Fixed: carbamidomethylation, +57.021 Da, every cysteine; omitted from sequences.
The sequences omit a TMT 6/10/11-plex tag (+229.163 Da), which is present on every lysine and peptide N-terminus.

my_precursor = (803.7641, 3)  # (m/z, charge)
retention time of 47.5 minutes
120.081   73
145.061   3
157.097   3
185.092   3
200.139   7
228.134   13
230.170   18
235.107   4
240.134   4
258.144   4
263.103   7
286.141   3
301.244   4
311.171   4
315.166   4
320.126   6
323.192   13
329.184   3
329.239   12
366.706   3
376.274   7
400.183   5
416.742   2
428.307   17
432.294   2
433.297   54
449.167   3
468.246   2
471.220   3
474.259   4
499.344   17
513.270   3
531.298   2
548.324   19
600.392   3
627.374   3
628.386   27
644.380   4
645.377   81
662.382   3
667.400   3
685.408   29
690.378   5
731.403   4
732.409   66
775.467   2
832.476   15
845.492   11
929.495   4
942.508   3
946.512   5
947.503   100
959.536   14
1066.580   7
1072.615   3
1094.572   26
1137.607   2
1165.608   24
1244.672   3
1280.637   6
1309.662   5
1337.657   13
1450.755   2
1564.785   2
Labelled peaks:
  376.274 y1
  433.297 y2
  548.324 y3
  645.377 y4
  323.192 y4++
  732.409 y5
  366.706 y5++
  845.492 y6
  959.536 y7
  1072.615 y8
  1244.672 y10
  329.239 b1
  428.307 b2
  499.344 b3
  628.386 b4
  685.408 b5
  832.476 b6
  947.503 b7
  1094.572 b8
  1165.608 b9
  1280.637 b10
  1337.657 b11
  1564.785 b13
  531.298 y3-NH3
  942.508 y7-NH3
  667.400 b5-H2O
  929.495 b7-H2O
  301.244 a1
  600.392 a4
  1066.580 a8
  1137.607 a9
  1309.662 a11
  157.097 internal-SP-CO
  185.092 internal-SP
  200.139 internal-IN-CO
  228.134 internal-IN
  235.107 internal-FD-CO
  263.103 internal-FD
  286.141 internal-N(deam)GI
  315.166 internal-NIS
  320.126 internal-GFD
  400.183 internal-N(deam)GIN
  449.167 internal-EGFD
  120.081 immonium F
  230.170 whole tag
Plausible peptides:
- VVAEGFDFAN(deam)GINISPDGK	0.99
Modifications: deamidation on N10; Error: +3.1 ppm; Intensity explained: 93%; Bonds covered: 18 of 18; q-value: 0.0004; Neutral mass: 2408.270 Da

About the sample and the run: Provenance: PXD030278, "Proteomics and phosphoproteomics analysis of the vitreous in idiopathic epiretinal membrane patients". The sample comes from Homo sapiens. Experimental condition: material: vitreous humor. Protease used: trypsin. The spectra come from Orbitrap Exploris 480, and fragmentation was by HCD.